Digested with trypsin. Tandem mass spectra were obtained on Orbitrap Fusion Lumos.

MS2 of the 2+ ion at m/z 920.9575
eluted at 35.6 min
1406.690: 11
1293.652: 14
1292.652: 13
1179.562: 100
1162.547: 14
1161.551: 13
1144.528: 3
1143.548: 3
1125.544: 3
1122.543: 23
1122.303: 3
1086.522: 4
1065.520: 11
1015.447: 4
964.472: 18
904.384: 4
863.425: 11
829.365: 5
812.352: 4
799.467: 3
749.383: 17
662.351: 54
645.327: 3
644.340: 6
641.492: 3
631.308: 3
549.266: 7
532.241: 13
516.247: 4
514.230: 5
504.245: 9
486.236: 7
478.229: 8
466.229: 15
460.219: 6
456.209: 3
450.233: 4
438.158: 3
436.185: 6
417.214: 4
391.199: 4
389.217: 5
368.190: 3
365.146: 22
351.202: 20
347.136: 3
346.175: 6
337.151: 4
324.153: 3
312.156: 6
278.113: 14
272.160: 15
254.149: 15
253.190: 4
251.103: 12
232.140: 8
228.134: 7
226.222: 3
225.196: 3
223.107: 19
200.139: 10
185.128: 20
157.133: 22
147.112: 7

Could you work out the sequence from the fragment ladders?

The 2+ precursor at m/z 920.9575 corresponds to a neutral mass of 1839.900 Da.

y series (read from the C-terminus; start 19.018, water plus a proton):
y1 147.112: +128.094 = K
y3 351.202: +204.090 = possibly F + G (order not shown)
y4 466.229: +115.027 = D
y? 749.383: +283.154 = a stretch of undetermined residues
y? 863.425: +114.042 = N
y? 964.472: +101.047 = T
y? 1065.520: +101.048 = T
y? 1122.543: +57.023 = G
y? 1292.652: +170.109 = possibly A + V, or G + L/I (order not shown)
y? 1406.690: +114.038 = N
Going from the last y ion to the whole peptide (MH+): 434.22 = a stretch of undetermined residues

b series (read from the N-terminus; start 1.007, a proton):
b2 185.128: +184.121 = possibly A + L/I (order not shown)
b3 272.160: +87.032 = S
b5 549.266: +277.106 = possibly N + Y (order not shown)
b6 662.351: +113.085 = L/I
b? 1179.562: +517.211 = a stretch of undetermined residues

The complement of y 1406.690 lies 163.06 from b 272.160: Y
The complement of y 1122.543 lies 57.02 from b 662.351: G
The complement of y 749.383 lies 87.03 from b 1179.562: S
The complement of y 466.229 lies 196.12 from b 1179.562: possibly P + V (order not shown)

These steps get as far as [gap 184.121]SYNLGGTTNS[gap 196.12]D[gap 204.090]K, leaving the gaps open. L stands for leucine or isoleucine, which have the same mass.

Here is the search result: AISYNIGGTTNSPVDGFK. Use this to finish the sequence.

184.121 Da is AI, whose residues add up to 184.121.
196.12 Da is PV, whose residues add up to 196.121.
204.090 Da is GF, whose residues add up to 204.090.
Calculated mass 1839.900 Da; observed 1839.900 Da.

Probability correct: 99%
Explained peaks: 147.112 (y1) | 157.133 (a2) | 185.128 (b2) | 200.139 (int(NI-28)) | 223.107 (int(SY-28)) | 228.134 (int(NI)) | 251.103 (int(SY)) | 254.149 (b3-18) | 272.160 (b3) | 278.113 (int(YN)) | 312.156 (int(PVD)) | 347.136 (int(SYN-18)) | 351.202 (y3) | 365.146 (int(SYN)) | 391.199 (int(YNI)) | 417.214 (b4-18) | 466.229 (y4) | 478.229 (int(ISYN)) | 516.247 (int(PVDGF)) | 532.241 (b5-17) | 549.266 (b5) | 644.340 (b6-18) | 645.327 (b6-17) | 662.351 (b6) | 749.383 (y7) | 863.425 (y8) | 964.472 (y9) | 1065.520 (y10) | 1122.543 (y11) | 1161.551 (b12-18) | 1162.547 (b12-17) | 1179.562 (b12) | 1292.652 (y13) | 1293.652 (y13 M+1) | 1406.690 (y14)